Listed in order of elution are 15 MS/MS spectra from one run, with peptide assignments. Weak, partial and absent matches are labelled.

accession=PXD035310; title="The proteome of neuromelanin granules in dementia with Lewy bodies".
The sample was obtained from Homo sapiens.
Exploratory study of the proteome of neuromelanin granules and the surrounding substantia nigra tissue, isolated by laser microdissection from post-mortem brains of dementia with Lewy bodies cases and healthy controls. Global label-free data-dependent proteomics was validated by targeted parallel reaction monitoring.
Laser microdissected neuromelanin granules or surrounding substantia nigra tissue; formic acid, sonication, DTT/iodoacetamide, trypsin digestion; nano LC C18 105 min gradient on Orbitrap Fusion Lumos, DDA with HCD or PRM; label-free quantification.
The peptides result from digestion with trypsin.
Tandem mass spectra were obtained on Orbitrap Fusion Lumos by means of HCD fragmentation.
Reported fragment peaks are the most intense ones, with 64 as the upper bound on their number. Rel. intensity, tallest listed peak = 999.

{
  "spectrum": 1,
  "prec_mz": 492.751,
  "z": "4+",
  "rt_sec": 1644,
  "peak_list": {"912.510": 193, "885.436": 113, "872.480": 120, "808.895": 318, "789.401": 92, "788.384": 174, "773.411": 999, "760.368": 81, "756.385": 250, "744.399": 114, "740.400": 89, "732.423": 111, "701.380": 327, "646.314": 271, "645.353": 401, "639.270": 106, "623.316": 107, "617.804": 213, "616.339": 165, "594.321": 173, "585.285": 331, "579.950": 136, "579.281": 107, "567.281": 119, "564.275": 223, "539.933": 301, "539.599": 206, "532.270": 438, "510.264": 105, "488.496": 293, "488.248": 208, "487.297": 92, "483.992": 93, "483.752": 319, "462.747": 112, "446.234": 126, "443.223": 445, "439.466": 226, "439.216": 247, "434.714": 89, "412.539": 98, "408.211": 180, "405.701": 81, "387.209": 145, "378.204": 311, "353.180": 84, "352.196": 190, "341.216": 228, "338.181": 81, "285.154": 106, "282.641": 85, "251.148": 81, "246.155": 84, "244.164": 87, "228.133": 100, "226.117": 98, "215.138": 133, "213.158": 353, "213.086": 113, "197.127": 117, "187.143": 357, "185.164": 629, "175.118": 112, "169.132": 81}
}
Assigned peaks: y8++ at 567.28 | y9++ +T at 617.80 | y10++ +G at 646.31 | y12++ +DL at 760.37 | y13++ +P at 808.90 | y13+++ at 539.60 | y14+++ +H at 585.29 | y14++++ at 439.22 | b2 +TL at 215.14 | b3 +H at 352.20 | b5 +PD at 564.28 | b5++ at 282.64 | b2-H2O at 197.13 | a2 at 187.14 | p-H2O++++ at 488.25 | p-NH3++++ at 488.50 | int(K[Carbamidomethyl]EQ) at 443.22 | y14++++ 13C at 439.47 | y13+++ 13C at 539.93
Assignment: TLHPDLGTDKDK[Carbamidomethyl]EQWK
P(correct): 0.10
Next best: TLHPDLGTDK[Carbamidomethyl]DKEQWK, 0.10; TLHPDLGTD[Carbamidomethyl]KDKEQWK, 0.05; TLHPDLGTDKD[Carbamidomethyl]KEQWK, 0.05
Too few site-determining ions to place the modification firmly.

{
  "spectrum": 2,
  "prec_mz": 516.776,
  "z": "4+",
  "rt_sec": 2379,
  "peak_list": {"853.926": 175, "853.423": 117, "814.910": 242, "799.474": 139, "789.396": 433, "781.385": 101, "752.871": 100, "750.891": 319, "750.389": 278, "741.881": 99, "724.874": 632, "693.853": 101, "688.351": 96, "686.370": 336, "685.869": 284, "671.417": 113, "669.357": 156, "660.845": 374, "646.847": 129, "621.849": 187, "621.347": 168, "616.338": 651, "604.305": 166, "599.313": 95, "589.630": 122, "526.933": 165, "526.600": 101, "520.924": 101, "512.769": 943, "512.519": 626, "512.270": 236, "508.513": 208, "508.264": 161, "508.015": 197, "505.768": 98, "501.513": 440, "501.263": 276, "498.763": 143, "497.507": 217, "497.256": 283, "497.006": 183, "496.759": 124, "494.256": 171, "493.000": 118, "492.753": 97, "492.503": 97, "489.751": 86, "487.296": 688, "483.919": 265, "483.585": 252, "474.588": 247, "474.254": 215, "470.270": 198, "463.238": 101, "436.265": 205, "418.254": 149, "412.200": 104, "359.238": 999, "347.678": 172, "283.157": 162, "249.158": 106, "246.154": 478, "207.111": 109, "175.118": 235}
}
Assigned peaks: y1 +R at 175.12 | y2 +A at 246.15 | y3 +L at 359.24 | y4 +Q at 487.30 | y5 +E at 616.34 | y10++ at 621.35 | y11++ +E at 685.87 | y12++ +E at 750.39 | y13++ +E at 814.91 | b3 +[Carbamidomethyl]-KIH at 436.27 | b4++ +E at 283.16 | b5++ +E at 347.68 | b6++ +E at 412.20 | b9++ +VRE at 604.31 | b10++ +L at 660.85 | b11++ +Q at 724.87 | b11+++ at 483.59 | b12++ +E at 789.40 | b12+++ at 526.60 | b13++ +Q at 853.42 | y4-NH3 at 470.27 | y5-NH3 at 599.31 | y12-NH3++ at 741.88 | b3-H2O at 418.25 | p-H2O++++ at 512.27 | p-NH3++++ at 512.52 | b11+++ 13C at 483.92 | p-NH3++++ 13C at 512.77 | b12+++ 13C at 526.93 | y10++ 13C at 621.85 | y11++ 13C at 686.37 | y12++ 13C at 750.89 | b13++ 13C at 853.93
Assignment: [Carbamidomethyl]-KIHEEEVRELQEQLAR
P(correct): 0.45
Next best: KIH[Carbamidomethyl]EEEVRELQEQLAR, 0.20; K[Carbamidomethyl]IHEEEVRELQEQLAR, 0.05
Too few site-determining ions to place the modification firmly.

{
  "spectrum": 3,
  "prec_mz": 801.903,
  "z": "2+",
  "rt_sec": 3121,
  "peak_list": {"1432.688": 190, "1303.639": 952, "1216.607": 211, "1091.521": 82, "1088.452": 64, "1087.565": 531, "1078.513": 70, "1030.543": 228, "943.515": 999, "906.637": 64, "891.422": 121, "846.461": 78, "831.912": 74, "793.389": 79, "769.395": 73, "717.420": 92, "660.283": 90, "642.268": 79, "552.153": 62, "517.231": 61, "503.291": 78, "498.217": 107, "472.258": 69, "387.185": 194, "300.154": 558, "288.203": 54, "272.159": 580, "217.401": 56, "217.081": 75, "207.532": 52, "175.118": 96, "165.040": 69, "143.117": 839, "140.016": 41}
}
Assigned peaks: y1 +R at 175.12 | y2 +L at 288.20 | y4 +TN at 503.29 | y6 +TL at 717.42 | y7 +E at 846.46 | y8 +P at 943.52 | y8++ at 472.26 | y9 +S at 1030.54 | y10 +G at 1087.57 | y11 +E at 1216.61 | y12 +S at 1303.64 | y13 +E at 1432.69 | b2 +[Carbamidomethyl]-LE at 300.15 | b3 +S at 387.19 | b6 +EGS at 660.28 | b4-H2O at 498.22 | b6-H2O at 642.27 | a1 at 143.12 | a2 at 272.16 | p-NH3++ at 793.39 | int(ES) at 217.08
Assignment: [Carbamidomethyl]-LESEGSPETLTNLR
P(correct): 0.80
Next best: -

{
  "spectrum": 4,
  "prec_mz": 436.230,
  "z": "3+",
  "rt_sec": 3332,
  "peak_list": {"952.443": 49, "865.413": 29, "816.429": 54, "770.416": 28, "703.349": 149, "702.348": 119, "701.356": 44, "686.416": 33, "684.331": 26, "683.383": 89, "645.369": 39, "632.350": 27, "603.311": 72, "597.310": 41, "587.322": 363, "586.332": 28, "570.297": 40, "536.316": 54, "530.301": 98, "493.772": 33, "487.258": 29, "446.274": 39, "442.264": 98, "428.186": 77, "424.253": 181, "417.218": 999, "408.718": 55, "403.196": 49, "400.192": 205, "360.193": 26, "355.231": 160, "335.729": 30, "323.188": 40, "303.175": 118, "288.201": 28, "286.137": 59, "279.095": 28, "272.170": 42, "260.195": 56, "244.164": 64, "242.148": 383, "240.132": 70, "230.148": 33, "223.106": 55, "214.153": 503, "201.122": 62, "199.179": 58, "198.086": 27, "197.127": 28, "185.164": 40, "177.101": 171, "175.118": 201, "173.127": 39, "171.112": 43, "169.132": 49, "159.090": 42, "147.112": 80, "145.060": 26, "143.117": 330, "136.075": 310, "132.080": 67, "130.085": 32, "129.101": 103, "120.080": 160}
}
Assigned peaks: y1 +R at 175.12 | y2 +Q at 303.18 | y3 +N at 417.22 | y4 +L at 530.30 | y5 +G at 587.32 | y6 +D at 702.35 | y7 +Y at 865.41 | y8 +S at 952.44 | b2 +[Carbamidomethyl]-AL at 242.15 | b3 +L at 355.23 | b4 +S at 442.26 | y3-NH3 at 400.19 | y5-NH3 at 570.30 | y6-H2O at 684.33 | b4-H2O at 424.25 | a2 at 214.15 | int(GL-CO) at 143.12 | int(GL) at 171.11 | int(LS-CO) at 173.13 | int(LS) at 201.12 | int(YD) at 279.10 | int(DGL) at 286.14 | imm. Y at 136.08
Assignment: [Carbamidomethyl]-ALLSYDGLNQR
P(correct): 0.70
Next best: -

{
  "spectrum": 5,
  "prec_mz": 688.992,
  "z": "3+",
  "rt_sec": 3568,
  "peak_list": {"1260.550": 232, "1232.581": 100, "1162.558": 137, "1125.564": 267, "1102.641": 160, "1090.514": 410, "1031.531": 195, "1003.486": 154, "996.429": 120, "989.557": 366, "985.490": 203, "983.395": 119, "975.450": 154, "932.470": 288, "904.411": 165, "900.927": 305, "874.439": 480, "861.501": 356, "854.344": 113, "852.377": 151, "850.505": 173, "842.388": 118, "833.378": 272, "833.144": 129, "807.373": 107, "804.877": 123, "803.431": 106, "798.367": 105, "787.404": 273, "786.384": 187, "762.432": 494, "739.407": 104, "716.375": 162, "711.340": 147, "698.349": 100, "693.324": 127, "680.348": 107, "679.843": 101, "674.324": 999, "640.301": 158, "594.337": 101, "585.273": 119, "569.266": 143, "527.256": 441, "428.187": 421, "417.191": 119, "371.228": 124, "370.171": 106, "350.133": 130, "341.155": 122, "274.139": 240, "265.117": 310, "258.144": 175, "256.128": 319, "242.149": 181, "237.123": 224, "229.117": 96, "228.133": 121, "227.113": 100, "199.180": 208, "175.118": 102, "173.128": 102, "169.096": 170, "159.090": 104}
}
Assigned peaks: y2 +HA at 227.11 | y3 +N at 341.16 | y4 +S at 428.19 | y5 +V at 527.26 | y6 +F at 674.32 | y7 +L at 787.40 | y8 +S at 874.44 | y9 +E at 1003.49 | y10 +S at 1090.51 | y12 +AA at 1232.58 | y19++ at 900.93 | b2 +YT at 265.12 | b9 at 833.38 | b10 +A at 904.41 | b11 +A at 975.45 | b14-H2O at 1260.55 | a2 at 237.12 | int(PSGQ) at 370.17
Assignment: YTPSGQAGAAASESLFVSNHA
P(correct): 0.99
Next best: -
Chemical formula: C89H133N25O32

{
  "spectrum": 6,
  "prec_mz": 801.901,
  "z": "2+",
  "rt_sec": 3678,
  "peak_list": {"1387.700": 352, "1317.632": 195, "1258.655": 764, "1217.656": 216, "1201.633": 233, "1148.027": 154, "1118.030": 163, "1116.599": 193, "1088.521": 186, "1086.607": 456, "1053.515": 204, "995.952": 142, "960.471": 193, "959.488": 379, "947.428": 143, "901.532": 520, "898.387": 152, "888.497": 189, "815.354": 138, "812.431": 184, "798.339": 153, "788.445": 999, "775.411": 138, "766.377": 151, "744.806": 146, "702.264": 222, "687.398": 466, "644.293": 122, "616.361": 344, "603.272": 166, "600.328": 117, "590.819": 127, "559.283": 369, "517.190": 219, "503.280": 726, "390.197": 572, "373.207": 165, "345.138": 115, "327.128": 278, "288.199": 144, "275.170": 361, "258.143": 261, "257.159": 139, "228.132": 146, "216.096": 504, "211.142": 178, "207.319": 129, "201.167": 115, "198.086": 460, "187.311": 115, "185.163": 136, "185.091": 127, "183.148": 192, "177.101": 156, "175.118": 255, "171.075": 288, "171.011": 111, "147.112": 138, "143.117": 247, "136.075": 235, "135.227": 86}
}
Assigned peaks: y1 +K at 147.11 | y2 +Q at 275.17 | y3 +D at 390.20 | y4 +L at 503.28 | y5 +I at 616.36 | y6 +A at 687.40 | y7 +T at 788.45 | y8 +I at 901.53 | y10 +GQ at 1086.61 | y11 +D at 1201.63 | y12 +G at 1258.66 | y13 +E at 1387.70 | b2 +[Carbamidomethyl]-GT at 216.10 | b3 +E at 345.14 | b5 +GD at 517.19 | b7 +GQ at 702.26 | b8 +I at 815.35 | y2-H2O at 257.16 | y2-NH3 at 258.14 | b2-H2O at 198.09 | b3-H2O at 327.13 | b9-H2O at 898.39
Assignment: [Carbamidomethyl]-GTEGDGQITAILDQK
P(correct): 0.70
Next best: -

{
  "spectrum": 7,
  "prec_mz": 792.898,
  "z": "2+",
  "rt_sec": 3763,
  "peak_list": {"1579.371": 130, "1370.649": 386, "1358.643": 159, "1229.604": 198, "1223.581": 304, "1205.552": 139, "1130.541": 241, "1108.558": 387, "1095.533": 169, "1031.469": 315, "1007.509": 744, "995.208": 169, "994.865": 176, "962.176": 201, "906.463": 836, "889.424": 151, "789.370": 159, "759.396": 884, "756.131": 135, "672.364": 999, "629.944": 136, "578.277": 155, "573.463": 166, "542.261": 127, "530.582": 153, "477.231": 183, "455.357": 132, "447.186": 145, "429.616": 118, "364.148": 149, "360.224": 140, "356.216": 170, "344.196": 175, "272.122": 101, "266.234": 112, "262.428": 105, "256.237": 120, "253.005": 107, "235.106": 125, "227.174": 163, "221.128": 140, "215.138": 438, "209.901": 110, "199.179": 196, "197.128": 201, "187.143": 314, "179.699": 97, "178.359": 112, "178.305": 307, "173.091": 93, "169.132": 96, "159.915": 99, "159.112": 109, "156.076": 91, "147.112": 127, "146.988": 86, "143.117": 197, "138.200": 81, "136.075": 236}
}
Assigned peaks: y1 +K at 147.11 | y3 +GK[Formyl] at 360.22 | y6 +PNT at 672.36 | y7 +S at 759.40 | y8 +F at 906.46 | y9 +T at 1007.51 | y10 +T at 1108.56 | y11 +D at 1223.58 | y12 +F at 1370.65 | b2 +LT at 215.14 | b4 +FD at 477.23 | b5 +T at 578.28 | b2-H2O at 197.13 | b3-H2O at 344.20 | a2 at 187.14 | int(FS) at 235.11 | int(TFD) at 364.15
Assignment: LTFDTTFSPNTGK[Formyl]K
P(correct): 0.85
Next best: -
Chemical formula: C71H109N17O24

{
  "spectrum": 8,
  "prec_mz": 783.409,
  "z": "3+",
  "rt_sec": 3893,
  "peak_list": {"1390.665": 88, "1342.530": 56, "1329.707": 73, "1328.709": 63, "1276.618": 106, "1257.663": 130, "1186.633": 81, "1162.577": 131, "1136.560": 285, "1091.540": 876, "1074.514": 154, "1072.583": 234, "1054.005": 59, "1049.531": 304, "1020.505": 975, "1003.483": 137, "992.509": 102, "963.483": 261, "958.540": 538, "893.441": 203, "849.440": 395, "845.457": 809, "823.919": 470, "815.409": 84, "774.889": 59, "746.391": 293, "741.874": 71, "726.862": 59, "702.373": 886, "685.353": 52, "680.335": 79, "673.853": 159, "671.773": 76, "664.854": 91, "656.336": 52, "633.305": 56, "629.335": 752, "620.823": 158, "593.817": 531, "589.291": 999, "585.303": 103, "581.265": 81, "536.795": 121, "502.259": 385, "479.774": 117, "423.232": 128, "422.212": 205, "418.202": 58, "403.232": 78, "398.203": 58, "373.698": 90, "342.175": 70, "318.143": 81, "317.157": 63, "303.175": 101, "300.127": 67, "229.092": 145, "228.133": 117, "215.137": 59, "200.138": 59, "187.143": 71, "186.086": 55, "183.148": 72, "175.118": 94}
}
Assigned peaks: y1 +R at 175.12 | y4 +PTE at 502.26 | y5 +S at 589.29 | y6 +I at 702.37 | y7 +F at 849.44 | y8 +N at 963.48 | y9 +G at 1020.51 | y10 +A at 1091.54 | y11 +A at 1162.58 | y12 +N at 1276.62 | y13 +N at 1390.67 | b3 +VAG at 228.13 | b4 +H[Carbamidomethyl] at 422.21 | b6 +PN at 633.31 | b6++ at 317.16 | b7 +I at 746.39 | b7++ at 373.70 | b8 +V at 845.46 | b8++ at 423.23 | b9 +I at 958.54 | b9++ at 479.77 | b10 +N at 1072.58 | b10++ at 536.80 | b11 +N at 1186.63 | b11++ at 593.82 | b12 +A at 1257.66 | b12++ at 629.34 | b13 +A at 1328.71 | b13++ at 664.85 | b16++ +GNF at 823.92 | y6-NH3 at 685.35 | y9-NH3 at 1003.48 | y10-NH3 at 1074.51 | b11-NH3++ at 585.30 | b12-NH3++ at 620.82 | b13-NH3++ at 656.34 | b15-NH3++ at 741.87 | b16-NH3++ at 815.41 | a3 at 200.14 | int(NA) at 186.09 | int(NN) at 229.09 | int(NNA) at 300.13 | int(INN) at 342.18 | b13 13C at 1329.71
Assignment: VAGH[Carbamidomethyl]PNIVINNAAGNFISPTER
P(correct): 0.45
Next best: [Carbamidomethyl]-VAGHPNIVINNAAGNFISPTER, 0.10
Too few site-determining ions to place the modification firmly.

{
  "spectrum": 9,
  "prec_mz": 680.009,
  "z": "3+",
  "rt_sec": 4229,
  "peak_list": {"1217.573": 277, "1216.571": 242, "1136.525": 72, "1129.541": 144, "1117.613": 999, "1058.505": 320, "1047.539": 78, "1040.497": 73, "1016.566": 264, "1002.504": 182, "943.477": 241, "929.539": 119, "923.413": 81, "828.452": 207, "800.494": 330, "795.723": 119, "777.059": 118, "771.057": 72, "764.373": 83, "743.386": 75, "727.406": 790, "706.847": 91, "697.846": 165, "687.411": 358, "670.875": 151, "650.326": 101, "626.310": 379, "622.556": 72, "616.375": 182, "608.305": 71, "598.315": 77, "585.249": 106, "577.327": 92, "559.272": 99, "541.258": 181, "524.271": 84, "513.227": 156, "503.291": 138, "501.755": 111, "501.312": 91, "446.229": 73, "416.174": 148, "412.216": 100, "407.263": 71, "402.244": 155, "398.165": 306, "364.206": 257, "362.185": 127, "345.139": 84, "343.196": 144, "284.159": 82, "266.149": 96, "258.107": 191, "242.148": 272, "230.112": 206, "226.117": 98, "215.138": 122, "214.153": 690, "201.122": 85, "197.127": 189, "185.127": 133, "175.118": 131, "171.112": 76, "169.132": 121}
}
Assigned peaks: y1 +R at 175.12 | y3 +LN at 402.24 | y4 +V at 501.31 | y6 +PE at 727.41 | y6++ at 364.21 | y7 +T at 828.45 | y8 +D at 943.48 | y9 +D at 1058.51 | y10 +A at 1129.54 | y11 +S at 1216.57 | y13++ +PV at 706.85 | b2 +[Carbamidomethyl]-AE at 258.11 | b3 +S at 345.14 | b4 +A at 416.17 | b5 +P at 513.23 | b6 +L at 626.31 | y9-H2O at 1040.50 | y13-H2O++ at 697.85 | b4-H2O at 398.17 | b6-H2O at 608.31 | a2 at 230.11 | a6 at 598.32 | int(PVS-H2O) at 266.15 | int(PVS) at 284.16 | int(PLPV) at 407.26 | int(PVSADD) at 585.25 | y11 13C at 1217.57
Assignment: [Carbamidomethyl]-AESAPLPVSADDTPEVLNR
P(correct): 0.70
Next best: -

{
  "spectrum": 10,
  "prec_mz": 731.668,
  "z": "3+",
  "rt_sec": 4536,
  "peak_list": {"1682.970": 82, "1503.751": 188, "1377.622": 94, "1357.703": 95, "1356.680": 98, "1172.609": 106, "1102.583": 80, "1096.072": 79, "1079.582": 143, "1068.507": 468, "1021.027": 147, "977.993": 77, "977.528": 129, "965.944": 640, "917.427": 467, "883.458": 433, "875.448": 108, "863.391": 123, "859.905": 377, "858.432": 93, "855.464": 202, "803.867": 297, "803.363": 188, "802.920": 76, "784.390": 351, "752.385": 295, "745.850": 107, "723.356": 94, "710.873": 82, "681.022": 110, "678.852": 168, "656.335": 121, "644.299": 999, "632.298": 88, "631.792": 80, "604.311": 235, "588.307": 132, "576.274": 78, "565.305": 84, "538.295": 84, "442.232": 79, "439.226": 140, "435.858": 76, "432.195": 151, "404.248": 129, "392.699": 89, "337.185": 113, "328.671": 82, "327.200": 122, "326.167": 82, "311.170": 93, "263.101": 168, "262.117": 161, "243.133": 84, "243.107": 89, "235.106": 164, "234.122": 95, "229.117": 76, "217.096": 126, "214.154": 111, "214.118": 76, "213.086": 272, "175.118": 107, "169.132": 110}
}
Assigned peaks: y1 +R at 175.12 | y4 +QVY at 565.31 | y9 at 1068.51 | y10++ +H[Carbamidomethyl] at 631.79 | y11 +D at 1377.62 | y12++ +L at 745.85 | y13++ +D at 803.36 | y14++ +L at 859.91 | y16++ +PD at 965.94 | y16+++ at 644.30 | b2 +FD at 263.10 | a2 at 235.11 | int(PDL) at 326.17 | y10++ 13C at 632.30 | y13++ 13C at 803.87
Assignment: FDPDLDLDH[Carbamidomethyl]PGFSDQVYR
P(correct): 0.75
Next best: -

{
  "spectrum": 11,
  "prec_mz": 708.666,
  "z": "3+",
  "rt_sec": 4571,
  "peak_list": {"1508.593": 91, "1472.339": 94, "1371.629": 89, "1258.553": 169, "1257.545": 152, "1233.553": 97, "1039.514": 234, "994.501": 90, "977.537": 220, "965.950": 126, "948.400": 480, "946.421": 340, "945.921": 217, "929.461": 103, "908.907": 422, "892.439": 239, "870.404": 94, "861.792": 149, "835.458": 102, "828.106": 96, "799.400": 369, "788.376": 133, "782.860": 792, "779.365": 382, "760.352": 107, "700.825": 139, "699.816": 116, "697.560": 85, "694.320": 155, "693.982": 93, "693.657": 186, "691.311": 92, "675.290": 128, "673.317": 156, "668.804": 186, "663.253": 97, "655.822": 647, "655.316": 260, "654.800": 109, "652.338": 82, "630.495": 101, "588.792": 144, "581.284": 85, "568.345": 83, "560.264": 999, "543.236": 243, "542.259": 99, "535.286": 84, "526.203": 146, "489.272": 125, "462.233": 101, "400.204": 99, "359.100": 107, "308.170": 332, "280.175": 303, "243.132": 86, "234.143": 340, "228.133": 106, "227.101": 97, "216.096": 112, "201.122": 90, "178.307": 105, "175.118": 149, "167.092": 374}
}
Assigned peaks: y2 +SK at 234.14 | y5 +PND at 560.26 | y6 +D at 675.29 | y7 +I at 788.38 | y8 +C[Carbamidomethyl] at 948.40 | y9++ +H at 543.24 | y15++ at 908.91 | b2 +H[Carbamidomethyl]L at 308.17 | b6 at 779.37 | b8 +LF at 1039.51 | b9++ +H at 588.79 | b10++ +C[Carbamidomethyl] at 668.80 | b12++ +ID at 782.86 | b15++ +PND at 945.92 | y5-H2O at 542.26 | a1 at 167.09 | a2 at 280.18 | int(LN) at 228.13 | int(EI) at 243.13 | int(HC[Carbamidomethyl]ID) at 526.20 | b15++ 13C at 946.42
Assignment: H[Carbamidomethyl]LNEIDLFHC[Carbamidomethyl]IDPNDSK
P(correct): 0.60
Next best: [Carbamidomethyl]-HLNEIDLFHC[Carbamidomethyl]IDPNDSK, 0.05
Too few site-determining ions to place the modification firmly.

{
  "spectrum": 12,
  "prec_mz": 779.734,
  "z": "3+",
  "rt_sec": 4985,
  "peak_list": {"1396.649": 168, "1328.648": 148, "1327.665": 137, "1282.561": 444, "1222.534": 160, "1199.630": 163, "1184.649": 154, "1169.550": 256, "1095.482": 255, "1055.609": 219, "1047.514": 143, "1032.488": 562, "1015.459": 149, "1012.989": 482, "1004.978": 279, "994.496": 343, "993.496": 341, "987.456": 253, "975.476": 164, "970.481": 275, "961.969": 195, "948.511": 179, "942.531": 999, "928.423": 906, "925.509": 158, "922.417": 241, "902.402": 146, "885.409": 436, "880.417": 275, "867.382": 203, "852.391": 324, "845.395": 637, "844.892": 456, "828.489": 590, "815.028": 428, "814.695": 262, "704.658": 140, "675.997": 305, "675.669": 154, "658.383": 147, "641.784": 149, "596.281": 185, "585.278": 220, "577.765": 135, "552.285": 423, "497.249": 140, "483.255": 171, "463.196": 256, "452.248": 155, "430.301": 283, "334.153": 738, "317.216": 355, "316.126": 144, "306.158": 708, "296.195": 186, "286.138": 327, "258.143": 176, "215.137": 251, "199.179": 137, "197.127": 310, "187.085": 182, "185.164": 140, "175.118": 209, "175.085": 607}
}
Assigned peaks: y3 +GLK at 317.22 | y4 +I at 430.30 | y8 at 828.49 | y9 +N at 942.53 | y10 +I at 1055.61 | y11 +E at 1184.65 | b3 +N[Deamidated]GL at 286.14 | b8 at 880.42 | b9 +I at 993.50 | b9++ at 497.25 | b11 +C[Carbamidomethyl]E at 1282.56 | b11++ at 641.78 | y9-NH3 at 925.51 | y12-NH3 at 1327.67 | b9-H2O at 975.48 | a3 at 258.14 | b9 13C at 994.50
Assignment: N[Deamidated]GLLTEHNIC[Carbamidomethyl]EINGQNVIGLK
P(correct): 0.85
Next best: -
Chemical formula: C99H165N29O34S

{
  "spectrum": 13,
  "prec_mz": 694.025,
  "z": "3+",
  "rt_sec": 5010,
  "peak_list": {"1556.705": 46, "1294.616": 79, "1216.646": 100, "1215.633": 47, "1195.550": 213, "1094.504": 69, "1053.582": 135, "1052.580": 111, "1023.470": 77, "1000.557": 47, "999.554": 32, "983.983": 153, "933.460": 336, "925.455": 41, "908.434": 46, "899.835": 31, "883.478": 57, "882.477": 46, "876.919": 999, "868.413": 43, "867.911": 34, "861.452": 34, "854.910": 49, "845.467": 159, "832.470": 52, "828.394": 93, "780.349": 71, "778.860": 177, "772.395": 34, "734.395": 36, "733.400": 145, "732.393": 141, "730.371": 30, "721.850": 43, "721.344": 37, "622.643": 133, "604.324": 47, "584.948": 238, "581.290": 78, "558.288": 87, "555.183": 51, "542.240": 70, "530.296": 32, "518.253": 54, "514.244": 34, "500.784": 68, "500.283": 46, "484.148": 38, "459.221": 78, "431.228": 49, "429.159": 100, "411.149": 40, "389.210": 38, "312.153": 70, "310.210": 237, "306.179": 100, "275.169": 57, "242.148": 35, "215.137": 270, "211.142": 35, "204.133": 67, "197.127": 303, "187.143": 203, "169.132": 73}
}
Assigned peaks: no ion series assigned
Assignment: not identified

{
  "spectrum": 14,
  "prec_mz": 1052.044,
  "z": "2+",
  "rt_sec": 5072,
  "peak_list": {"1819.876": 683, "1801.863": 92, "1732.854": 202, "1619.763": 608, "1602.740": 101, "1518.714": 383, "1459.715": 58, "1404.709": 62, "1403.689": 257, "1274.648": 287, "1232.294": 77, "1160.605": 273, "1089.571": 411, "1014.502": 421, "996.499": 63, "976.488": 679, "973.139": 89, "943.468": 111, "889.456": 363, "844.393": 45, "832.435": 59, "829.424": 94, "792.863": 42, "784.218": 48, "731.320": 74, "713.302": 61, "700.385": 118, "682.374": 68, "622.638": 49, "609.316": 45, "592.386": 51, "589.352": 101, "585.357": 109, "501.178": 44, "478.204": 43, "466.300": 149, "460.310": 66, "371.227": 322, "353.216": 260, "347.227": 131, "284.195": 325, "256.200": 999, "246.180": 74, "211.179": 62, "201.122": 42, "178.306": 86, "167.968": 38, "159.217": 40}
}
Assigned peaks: y2 +VK at 246.18 | y3 +T at 347.23 | y4 +L at 460.31 | y5 +E at 589.35 | y7 +NE at 832.44 | y8 +G at 889.46 | y9 +S at 976.49 | y10 +L at 1089.57 | y11 +A at 1160.61 | y12 +N at 1274.65 | y13 +E at 1403.69 | y14 +D at 1518.71 | y15 +T at 1619.76 | y16 +L at 1732.85 | y17 +S at 1819.88 | b2 +[Carbamidomethyl]-LI at 284.20 | b3 +S at 371.23 | b5 +LT at 585.36 | b6 +D at 700.39 | b7 +E at 829.42 | b8 +N at 943.47 | b9 +A at 1014.50 | y15-NH3 at 1602.74 | y17-H2O at 1801.86 | b3-H2O at 353.22 | b4-H2O at 466.30 | b6-H2O at 682.37 | b9-H2O at 996.50 | a2 at 256.20 | int(IS) at 201.12
Assignment: [Carbamidomethyl]-LISLTDENALSGNEELTVK
P(correct): 0.60
Next best: -

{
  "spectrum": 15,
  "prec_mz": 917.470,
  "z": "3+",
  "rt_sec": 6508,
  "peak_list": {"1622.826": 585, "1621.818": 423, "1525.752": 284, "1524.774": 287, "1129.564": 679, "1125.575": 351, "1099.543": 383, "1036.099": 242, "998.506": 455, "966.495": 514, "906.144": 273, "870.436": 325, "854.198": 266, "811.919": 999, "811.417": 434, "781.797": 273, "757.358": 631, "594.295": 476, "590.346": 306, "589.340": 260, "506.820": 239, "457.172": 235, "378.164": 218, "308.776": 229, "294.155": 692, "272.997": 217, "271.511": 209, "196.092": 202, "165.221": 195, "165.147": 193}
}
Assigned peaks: y5 at 594.30 | y6 +Y at 757.36 | y7 +I at 870.44 | y8 +Q at 998.51 | y9 +T at 1099.54 | y14 at 1524.77 | y15 +P at 1621.82 | y15++ at 811.42 | b2 +H[Carbamidomethyl]V at 294.16 | b5 +PVV at 589.34 | b8 +YVD at 966.50 | b9 +Y at 1129.56 | int(YVD) at 378.16 | y15 13C at 1622.83
Assignment: H[Carbamidomethyl]VPVVYVDYPGPASLTQIYGTFNR
P(correct): 0.25
Next best: [Carbamidomethyl]-HVPVVYVDYPGPASLTQIYGTFNR, 0.10
Too few site-determining ions to place the modification firmly.